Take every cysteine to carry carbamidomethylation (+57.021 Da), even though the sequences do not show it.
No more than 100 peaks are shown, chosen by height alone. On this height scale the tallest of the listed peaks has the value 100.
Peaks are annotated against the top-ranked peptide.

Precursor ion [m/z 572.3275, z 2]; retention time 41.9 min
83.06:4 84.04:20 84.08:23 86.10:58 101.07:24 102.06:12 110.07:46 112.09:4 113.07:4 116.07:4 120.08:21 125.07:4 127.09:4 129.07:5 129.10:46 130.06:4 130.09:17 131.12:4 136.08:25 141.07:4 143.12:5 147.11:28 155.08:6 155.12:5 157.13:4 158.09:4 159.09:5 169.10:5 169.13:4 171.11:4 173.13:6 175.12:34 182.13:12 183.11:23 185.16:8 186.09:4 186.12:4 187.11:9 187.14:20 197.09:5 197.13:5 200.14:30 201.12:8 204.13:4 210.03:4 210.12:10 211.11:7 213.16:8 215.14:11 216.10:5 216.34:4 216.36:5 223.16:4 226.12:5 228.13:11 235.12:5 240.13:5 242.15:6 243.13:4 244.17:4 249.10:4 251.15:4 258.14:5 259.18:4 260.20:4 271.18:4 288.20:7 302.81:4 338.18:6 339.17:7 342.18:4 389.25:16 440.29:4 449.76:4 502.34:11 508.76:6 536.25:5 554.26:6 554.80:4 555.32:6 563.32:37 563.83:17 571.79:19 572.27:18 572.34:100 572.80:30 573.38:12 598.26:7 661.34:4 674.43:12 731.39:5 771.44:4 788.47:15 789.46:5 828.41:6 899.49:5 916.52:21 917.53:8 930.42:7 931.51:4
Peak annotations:
175.12 y(1) +R
288.20 y(2) +L
389.25 y(3) +T
502.34 y(4) +I
674.43 y(6) +TA
788.47 y(7) +N
916.52 y(8) +Q
228.13 b(2) +QV
158.09 y(1)-NH3
271.18 y(2)-NH3
771.44 y(7)-NH3
899.49 y(8)-NH3
449.76 y(8)-H2O^2+
210.12 b(2)-H2O
211.11 b(2)-NH3
338.18 b(3)-H2O
339.17 b(3)-NH3
554.26 b(5)-NH3
101.07 a(1)
200.14 a(2)
563.32 prec-H2O^2+
342.18 int. VQN
84.04 imm(Q-NH3)
86.10 imm(L/I)
112.09 imm(R-NH3)
563.83 prec-H2O^2+ isotope
917.53 y(8) isotope
First choice: QVQNTAITLR
Probability correct: 0.99
Also possible: none in contention
Mods: none; Molecular formula: C48H86N16O16; Monoisotopic mass: 1142.6408 Da; Intensity explained: 34%; Order taken from the database: Q1-V2, T5-A6

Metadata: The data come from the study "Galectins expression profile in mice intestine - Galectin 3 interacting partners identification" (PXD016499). Derived from Mus musculus. Recorded for this sample: strain: C57BL/6; material: jejunum enterocytes. Cleaved with trypsin. These are HCD spectra.